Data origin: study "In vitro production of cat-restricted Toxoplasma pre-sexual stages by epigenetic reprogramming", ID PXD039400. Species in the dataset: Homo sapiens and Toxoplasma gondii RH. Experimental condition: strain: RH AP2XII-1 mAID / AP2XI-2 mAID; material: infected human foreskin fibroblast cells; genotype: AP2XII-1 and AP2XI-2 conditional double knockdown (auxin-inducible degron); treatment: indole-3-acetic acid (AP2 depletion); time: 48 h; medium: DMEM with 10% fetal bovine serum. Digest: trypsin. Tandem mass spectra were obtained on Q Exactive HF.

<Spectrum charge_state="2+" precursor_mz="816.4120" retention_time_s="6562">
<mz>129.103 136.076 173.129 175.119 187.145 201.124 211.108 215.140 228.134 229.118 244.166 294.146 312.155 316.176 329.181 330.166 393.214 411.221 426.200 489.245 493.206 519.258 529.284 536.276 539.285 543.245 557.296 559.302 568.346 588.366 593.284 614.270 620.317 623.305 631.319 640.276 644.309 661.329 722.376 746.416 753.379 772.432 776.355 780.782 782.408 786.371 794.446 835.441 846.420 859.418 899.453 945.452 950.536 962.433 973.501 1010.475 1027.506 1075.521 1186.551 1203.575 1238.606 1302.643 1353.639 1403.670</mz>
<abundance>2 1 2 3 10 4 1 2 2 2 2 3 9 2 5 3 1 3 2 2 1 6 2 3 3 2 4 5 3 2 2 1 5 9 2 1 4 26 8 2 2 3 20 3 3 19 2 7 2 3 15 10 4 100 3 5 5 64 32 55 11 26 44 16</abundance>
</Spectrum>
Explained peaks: 175.119 [y1], 201.124 [a2], 211.108 [b2-H2O], 228.134 [int(VQ)], 229.118 [b2], 312.155 [b3-H2O], 329.181 [int(TVQ)], 330.166 [b3], 411.221 [b4-H2O], 489.245 [y4], 539.285 [b5-H2O], 557.296 [b5], 593.284 [y10-H2O(2+)], 644.309 [y6-NH3], 661.329 [y6], 776.355 [y7], 962.433 [y8], 1075.521 [y9], 1186.551 [y10-NH3], 1203.575 [y10], 1302.643 [y11]
ID: EVTVQIWDTAGQER, probable, 90%
Modified residues: none | Monoisotopic mass: 1630.7951 Da | Precursor error: +8.8 ppm | Explained intensity: 61% | Bonds covered: 9 of 13 | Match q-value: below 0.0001 | Order not fixed by the main ion series: E1-V2, T9-A10, G11-E13